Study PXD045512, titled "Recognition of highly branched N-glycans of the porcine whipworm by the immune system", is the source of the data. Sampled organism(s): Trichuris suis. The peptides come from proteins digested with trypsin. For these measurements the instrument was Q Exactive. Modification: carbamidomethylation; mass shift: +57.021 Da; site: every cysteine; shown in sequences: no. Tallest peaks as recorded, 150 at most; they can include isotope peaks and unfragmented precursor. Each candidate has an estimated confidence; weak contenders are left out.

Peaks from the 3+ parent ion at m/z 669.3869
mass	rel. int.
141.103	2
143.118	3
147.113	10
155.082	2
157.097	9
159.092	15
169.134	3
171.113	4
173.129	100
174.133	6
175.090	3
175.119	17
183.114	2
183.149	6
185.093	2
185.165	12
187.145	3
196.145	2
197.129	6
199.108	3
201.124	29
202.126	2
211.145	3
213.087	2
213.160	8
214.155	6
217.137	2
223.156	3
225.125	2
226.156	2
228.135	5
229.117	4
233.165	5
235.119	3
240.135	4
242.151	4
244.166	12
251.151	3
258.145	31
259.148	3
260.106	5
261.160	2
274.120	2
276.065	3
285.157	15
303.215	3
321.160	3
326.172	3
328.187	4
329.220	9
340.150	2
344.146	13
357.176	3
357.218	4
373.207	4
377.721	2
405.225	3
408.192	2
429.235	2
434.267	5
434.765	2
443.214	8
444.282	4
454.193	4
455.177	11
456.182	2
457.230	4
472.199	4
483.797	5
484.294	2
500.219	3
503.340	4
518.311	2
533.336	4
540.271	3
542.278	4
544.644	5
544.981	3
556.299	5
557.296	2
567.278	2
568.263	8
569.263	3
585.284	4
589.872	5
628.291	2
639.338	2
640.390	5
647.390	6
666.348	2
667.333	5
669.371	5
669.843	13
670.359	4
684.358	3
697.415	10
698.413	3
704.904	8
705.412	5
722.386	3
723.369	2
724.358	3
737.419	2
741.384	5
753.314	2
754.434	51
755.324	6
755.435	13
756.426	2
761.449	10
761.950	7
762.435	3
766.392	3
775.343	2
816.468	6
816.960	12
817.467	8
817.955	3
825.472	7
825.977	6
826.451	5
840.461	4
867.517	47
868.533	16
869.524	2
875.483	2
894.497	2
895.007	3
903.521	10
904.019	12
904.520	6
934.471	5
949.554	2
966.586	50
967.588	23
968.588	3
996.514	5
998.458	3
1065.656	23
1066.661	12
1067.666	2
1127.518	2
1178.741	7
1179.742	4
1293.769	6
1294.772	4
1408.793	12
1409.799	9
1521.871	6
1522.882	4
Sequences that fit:
  SIGVQLDDLVVLGGHSIKR (99%)
Modifications: none
Molecular formula: C88H152N26O27
Calculated mass: 2005.1320 Da
Explained intensity: 70%
Bond coverage: 15 of 18
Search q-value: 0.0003
Protein: fumarate reductase (NADH) (M513_05825, A0A085NAE4)
Protein's organism: Trichuris suis
Neutral mass: 2005.139 Da
Order taken from the database: S1-I2, H15-I17
Peak labels: 143.12 int. IG-CO, 157.10 int. GV, 171.11 int. IG, 173.13 a2, 174.13 a2 iso1, 175.12 y1, 183.11 b2-H2O, 185.17 int. LV-CO, 201.12 b2, 202.13 b2 iso1, 213.16 int. LV, 214.16 int. QL-CO, 228.14 int. VQ, 229.12 int. LD, 240.14 b3-H2O, 242.15 int. QL, 258.15 b3, 259.15 b3 iso1, 285.16 int. GVQ, 303.22 y2, 328.19 int. DLV, 329.22 a4, 344.15 int. LDD, 357.18 int. QLD, 357.22 b4, 377.72 y7++, 434.27 y8++, 434.77 y8++ iso1, 443.21 int. DDLV, 457.23 int. LDDL, 483.80 y9++, 533.34 y10++, 589.87 y11++, 640.39 y5, 647.39 y12++, 697.42 y6, 698.41 y6 iso1, 704.90 y13++, 705.41 y13++ iso1, 754.43 y7, 755.44 y7 iso1, 761.45 y14++, 761.95 y14++ iso1, 816.47 y15-H2O++, 816.96 y15-NH3++, 817.47 y15-NH3++ iso1, 825.47 y15++, 825.98 y15++ iso1, 867.52 y8, 895.01 y17-NH3++, 903.52 y17++, 904.02 y17++ iso1, 904.52 y17++ iso2, 949.55 y9-NH3, 966.59 y9, 967.59 y9 iso1, 968.59 y9 iso2, 1065.66 y10, 1066.66 y10 iso1, 1067.67 y10 iso2, 1178.74 y11, 1179.74 y11 iso1, 1293.77 y12, 1294.77 y12 iso1, 1408.79 y13, 1409.80 y13 iso1, 1521.87 y14, 1522.88 y14 iso1